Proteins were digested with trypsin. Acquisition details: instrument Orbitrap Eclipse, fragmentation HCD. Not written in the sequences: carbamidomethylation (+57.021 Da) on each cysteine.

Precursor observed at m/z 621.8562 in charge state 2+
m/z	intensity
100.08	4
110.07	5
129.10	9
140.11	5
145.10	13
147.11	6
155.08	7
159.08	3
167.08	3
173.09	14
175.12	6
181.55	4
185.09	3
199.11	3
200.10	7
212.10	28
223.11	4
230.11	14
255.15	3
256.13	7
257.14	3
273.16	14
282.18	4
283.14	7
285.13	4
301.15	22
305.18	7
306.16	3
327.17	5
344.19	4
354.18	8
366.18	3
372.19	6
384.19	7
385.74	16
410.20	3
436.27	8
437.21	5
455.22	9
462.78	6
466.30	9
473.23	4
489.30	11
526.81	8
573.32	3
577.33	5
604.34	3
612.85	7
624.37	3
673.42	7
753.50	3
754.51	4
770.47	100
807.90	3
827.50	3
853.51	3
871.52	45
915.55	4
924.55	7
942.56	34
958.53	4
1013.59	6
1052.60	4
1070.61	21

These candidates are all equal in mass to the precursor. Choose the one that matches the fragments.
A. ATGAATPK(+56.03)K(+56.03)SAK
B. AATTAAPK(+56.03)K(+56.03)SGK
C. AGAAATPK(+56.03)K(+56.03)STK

Answer: A (ATGAATPK(+56.03)K(+56.03)SAK). Matches (b and y ions) = 16 for A, 2 for B and 2 for C.

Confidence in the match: highly likely, 90%
Identified fragments:
770.47	y6
871.52	y7
942.56	y8
212.10	b3-H2O
301.15	b4
1070.61	y10
385.74	y6 2+
230.11	b3
173.09	b2
273.16	a4
145.10	a2
489.30	y4
466.30	internal-PK(+56.03)K(+56.03)
129.10	y1-H2O
455.22	b6-H2O
436.27	y7 2+
526.81	y10-H2O 2+
354.18	b5-H2O
612.85	prec-H2O 2+
924.55	y8-H2O
155.08	b2-H2O
200.10	internal-GAA
673.42	y5
283.14	b4-H2O
305.18	y3
462.78	y8-H2O 2+
372.19	b5
147.11	y1
1013.59	y9
577.33	y11-H2O 2+
282.18	internal-PK(+56.03)
344.19	a5
473.23	b6
1052.60	y10-H2O
624.37	internal-PK(+56.03)K(+56.03)SA
199.11	internal-TP
853.51	y7-H2O
159.08	internal-TG